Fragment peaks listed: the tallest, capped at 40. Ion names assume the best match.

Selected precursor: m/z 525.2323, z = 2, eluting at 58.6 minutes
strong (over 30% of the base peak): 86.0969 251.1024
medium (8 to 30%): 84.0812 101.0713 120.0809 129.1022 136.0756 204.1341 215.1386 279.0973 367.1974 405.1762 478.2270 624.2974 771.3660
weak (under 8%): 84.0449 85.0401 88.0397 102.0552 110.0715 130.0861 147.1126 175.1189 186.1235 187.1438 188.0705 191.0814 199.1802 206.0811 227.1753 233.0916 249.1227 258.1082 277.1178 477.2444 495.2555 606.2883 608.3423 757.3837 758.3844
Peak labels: y_1 = 147.1126, y_2 = 204.1341, y_3 = 367.1974, y_4 = 495.2555, y_5 = 624.2974, y_6 = 771.3660, b_2 = 279.0973, y_1-H2O = 129.1022, y_1-NH3 = 130.0861, y_2-H2O = 186.1235, y_4-H2O = 477.2444, y_4-NH3 = 478.2270, y_5-H2O = 606.2883, a_1 = 88.0397, a_2 = 251.1024, int FE-CO = 249.1227, int EQ = 258.1082, int FE = 277.1178, int FEQ = 405.1762, Imm-E-H2O = 84.0449, Imm-K-NH3 = 84.0812, Imm-Q = 101.0713, Imm-E = 102.0552, Imm-F = 120.0809, Imm-Y = 136.0756
Putative IDs:
#1 DYFEQYGK: very strong
Modified residues: none
Calculated mass: 1048.4502 Da
Backbone bonds with an ion: 6 of 7

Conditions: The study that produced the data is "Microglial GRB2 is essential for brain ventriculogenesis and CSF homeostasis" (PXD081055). In terms of species, the sample is from Mus musculus. Protease for the digest: trypsin. Recorded with HCD fragmentation (instrument: Q Exactive Plus).